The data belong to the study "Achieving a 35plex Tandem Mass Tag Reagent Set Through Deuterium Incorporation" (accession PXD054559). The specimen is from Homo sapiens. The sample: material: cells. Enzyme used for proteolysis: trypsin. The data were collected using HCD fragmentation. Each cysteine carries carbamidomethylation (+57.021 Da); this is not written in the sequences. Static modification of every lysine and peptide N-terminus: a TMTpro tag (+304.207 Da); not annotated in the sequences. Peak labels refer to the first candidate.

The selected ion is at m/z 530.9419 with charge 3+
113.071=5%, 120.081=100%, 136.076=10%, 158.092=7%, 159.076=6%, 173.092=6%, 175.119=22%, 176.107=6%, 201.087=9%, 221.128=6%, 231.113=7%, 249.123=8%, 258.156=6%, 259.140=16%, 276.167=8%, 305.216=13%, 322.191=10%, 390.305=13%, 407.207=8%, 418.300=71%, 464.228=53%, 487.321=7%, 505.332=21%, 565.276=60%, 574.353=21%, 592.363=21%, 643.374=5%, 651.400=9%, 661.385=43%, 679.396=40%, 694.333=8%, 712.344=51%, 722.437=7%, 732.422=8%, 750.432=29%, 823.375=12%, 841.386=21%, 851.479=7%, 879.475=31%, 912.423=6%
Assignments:
  175.119 y1
  276.167 y2
  407.207 y3
  464.228 y4
  565.276 y5
  712.344 y6
  841.386 y7
  912.423 y8
  418.300 b1
  505.332 b2
  592.363 b3
  679.396 b4
  750.432 b5
  879.475 b6
  158.092 y1-NH3
  258.156 y2-H2O
  259.140 y2-NH3
  694.333 y6-H2O
  823.375 y7-H2O
  487.321 b2-H2O
  574.353 b3-H2O
  661.385 b4-H2O
  732.422 b5-H2O
  390.305 a1
  651.400 a4
  722.437 a5
  851.479 a6
  159.076 int(SA)
  173.092 int(AE-CO)
  201.087 int(AE)
  221.128 int(FT-CO)
  231.113 int(FT-H2O)
  249.123 int(FT)
  120.081 imm F
  305.216 whole tag
Sequence: LSSSAEFTGMTR - 99%
Mods: only the fixed ones | Formula: C61[13C]7H112N16[15N]2O23S | Intensity explained: 96% | Taxon: Homo sapiens | Observed mass: 1589.804 Da | Stretches of unproven order: none